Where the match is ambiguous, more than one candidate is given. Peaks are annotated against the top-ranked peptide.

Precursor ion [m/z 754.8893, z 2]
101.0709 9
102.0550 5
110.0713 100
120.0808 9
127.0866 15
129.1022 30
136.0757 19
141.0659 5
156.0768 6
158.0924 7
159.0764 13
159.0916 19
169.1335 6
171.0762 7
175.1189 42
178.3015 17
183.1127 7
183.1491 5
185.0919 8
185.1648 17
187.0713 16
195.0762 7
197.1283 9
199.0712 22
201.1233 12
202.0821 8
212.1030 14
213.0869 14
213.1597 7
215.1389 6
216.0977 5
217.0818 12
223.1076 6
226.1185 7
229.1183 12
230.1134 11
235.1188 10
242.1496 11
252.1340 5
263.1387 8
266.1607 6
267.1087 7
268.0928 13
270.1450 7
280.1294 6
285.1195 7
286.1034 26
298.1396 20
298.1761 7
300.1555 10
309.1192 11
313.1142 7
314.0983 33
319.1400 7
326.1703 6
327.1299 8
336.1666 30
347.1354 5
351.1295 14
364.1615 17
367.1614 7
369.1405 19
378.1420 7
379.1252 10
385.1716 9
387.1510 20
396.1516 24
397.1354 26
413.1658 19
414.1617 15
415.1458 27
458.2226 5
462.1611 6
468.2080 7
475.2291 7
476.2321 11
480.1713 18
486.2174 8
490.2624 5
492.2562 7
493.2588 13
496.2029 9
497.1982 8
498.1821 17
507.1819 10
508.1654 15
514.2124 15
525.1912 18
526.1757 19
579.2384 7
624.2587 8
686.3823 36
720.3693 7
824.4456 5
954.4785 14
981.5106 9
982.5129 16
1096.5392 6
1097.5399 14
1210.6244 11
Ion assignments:
mz,ion
175.1189,y1 +R
490.2624,y4 +TVD
686.3823,y6 +PV
981.5106,y9 +GTH
1096.5392,y10 +D
187.0713,b2 +DA
300.1555,b3 +I
158.0924,y1-NH3
159.0764,a2
110.0713,imm(H)
Call: DAILDGTHPVTVDR
P(correct): 0.99
Could also be: none close
Mods: none | Molecular formula: C64H105N19O23 | Error: +0.6 ppm | Backbone bonds with an ion: 7 of 13 | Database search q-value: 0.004 | Protein match: Talin-2 (O3P69_000954, A0AAW0UWY4) | Location: 226-239 | Organism: Scylla paramamosain

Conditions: Species sampled: Scylla paramamosain. Cleavage enzyme: trypsin. Mass spectrometer: Orbitrap Fusion Lumos. Fragmentation method: HCD.